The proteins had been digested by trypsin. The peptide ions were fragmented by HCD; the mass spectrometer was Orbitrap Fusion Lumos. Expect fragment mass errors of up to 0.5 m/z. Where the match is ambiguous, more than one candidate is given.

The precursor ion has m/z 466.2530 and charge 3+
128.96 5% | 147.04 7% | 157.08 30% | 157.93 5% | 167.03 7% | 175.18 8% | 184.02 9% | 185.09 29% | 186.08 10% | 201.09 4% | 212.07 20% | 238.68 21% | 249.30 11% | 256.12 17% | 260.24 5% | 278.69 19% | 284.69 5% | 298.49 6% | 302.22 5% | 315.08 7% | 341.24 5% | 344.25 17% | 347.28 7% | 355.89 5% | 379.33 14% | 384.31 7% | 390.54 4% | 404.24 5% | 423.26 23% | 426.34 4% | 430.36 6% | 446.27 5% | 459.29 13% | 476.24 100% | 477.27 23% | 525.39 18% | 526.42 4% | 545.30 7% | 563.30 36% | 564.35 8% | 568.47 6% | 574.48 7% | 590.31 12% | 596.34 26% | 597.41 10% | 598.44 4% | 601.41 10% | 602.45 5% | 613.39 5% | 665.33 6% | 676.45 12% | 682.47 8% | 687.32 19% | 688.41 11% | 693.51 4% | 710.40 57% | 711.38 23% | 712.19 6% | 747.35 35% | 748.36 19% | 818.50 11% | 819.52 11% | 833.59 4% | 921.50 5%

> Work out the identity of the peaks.
175.18 → y1 +R
379.33 → y3 +GF
476.24 → y4 +P
238.68 → y4 2+
590.31 → y5 +N
687.32 → y6 +P
344.25 → y6 2+
315.08 → b3 +ASR
525.39 → b5 +PI
596.34 → b6 +A
710.40 → b7 +N
355.89 → b7 2+
404.24 → b8 2+ +P
921.50 → b9 +N
157.08 → y1-H2O
459.29 → y4-NH3
477.27 → y4 isotope
526.42 → b5 isotope
597.41 → b6 isotope
688.41 → y6 isotope
711.38 → b7 isotope

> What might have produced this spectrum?
ASRPIANPNPGFR
Confidence: 99%

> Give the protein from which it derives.
Dual specificity protein phosphatase 15 (Dusp15, Q8R4V2), residues 120 to 132.

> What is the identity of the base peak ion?
The annotation at m/z 476.24 is y4, which stands for the last 4 residues (PGFR), charge 1+.

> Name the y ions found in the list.
y1, y3, y4, y5 and y6.